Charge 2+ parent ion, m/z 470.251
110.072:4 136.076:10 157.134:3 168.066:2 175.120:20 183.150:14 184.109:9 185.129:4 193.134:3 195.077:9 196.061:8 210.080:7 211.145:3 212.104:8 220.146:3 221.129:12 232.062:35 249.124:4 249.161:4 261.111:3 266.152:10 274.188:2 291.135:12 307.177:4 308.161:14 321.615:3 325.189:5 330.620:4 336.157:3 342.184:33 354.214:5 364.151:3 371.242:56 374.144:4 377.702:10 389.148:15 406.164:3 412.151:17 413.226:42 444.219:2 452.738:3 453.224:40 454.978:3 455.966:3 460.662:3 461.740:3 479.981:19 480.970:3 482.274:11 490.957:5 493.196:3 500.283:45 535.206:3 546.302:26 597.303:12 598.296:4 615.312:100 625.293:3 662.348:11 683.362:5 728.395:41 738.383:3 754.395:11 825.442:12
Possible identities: {"NPLDEPVR": "99%"}
Chemical formula: C40H66N12O14
Monoisotopic mass: 938.4821 Da
Share of listed intensity explained: 53%
From protein: Protein-glutamine gamma-glutamyltransferase E (TGM3, Q08188)
Position in protein: 619-626
Protein's organism: Homo sapiens
Order taken from the database: none
Peak labels: {"y1": 175.12, "int(PL-CO)": 183.15, "a2": 184.11, "b2-NH3": 195.08, "int(PL)": 211.15, "b2": 212.10, "y2": 274.19, "b3-H2O": 307.18, "y5^2+": 308.16, "b3": 325.19, "y3-NH3": 354.21, "y3": 371.24, "y7^2+": 413.23, "precursor-NH3^2+": 461.74, "y4-H2O": 482.27, "y4": 500.28, "y5-H2O": 597.30, "y5": 615.31, "y6": 728.40, "y7": 825.44}

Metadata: The analysed material came from Homo sapiens. Fragmented using HCD.